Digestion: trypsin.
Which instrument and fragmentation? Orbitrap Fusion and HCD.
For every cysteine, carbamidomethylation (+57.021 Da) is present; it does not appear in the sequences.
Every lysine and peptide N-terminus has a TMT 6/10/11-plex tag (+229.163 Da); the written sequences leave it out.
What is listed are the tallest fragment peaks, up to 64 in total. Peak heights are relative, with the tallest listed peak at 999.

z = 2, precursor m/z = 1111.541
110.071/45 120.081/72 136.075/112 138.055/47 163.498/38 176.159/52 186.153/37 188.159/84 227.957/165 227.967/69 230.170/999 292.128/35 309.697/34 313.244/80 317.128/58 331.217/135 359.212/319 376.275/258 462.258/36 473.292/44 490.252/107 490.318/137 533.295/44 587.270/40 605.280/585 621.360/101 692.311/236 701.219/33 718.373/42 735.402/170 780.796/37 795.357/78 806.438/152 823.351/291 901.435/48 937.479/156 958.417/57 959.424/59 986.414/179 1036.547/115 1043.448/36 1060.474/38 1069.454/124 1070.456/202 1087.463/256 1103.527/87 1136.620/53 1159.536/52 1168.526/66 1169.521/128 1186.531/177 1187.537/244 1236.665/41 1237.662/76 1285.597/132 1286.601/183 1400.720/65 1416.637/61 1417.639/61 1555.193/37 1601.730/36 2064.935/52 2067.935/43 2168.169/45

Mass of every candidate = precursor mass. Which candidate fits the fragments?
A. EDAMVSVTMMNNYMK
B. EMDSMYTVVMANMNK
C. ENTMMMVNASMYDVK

Answer: B (EMDSMYTVVMANMNK). b and y ions matched to peaks: 2 for A, 19 for B and 2 for C.

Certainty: 99%
Identified fragments: y1 376.275, y2 490.318, y3 621.360, y4 735.402, y5 806.438, y6 937.479, y7 1036.547, y9 1236.665, b1 359.212, b2 490.252, b3 605.280, b4 692.311, b5 823.351, b6 986.414, b7 1087.463, b8 1186.531, b9 1285.597, b10 1416.637, b12 1601.730, y2-NH3 473.292, y4-NH3 718.373, b3-H2O 587.270, b7-H2O 1069.454, b8-H2O 1168.526, a1 331.217, a2 462.258, a5 795.357, a6 958.417, int. MAN 317.128, imm(Y) 136.075, cleaved tag 230.170, a6 isotope 959.424, b8 isotope 1187.537, b9 isotope 1286.601, b10 isotope 1417.639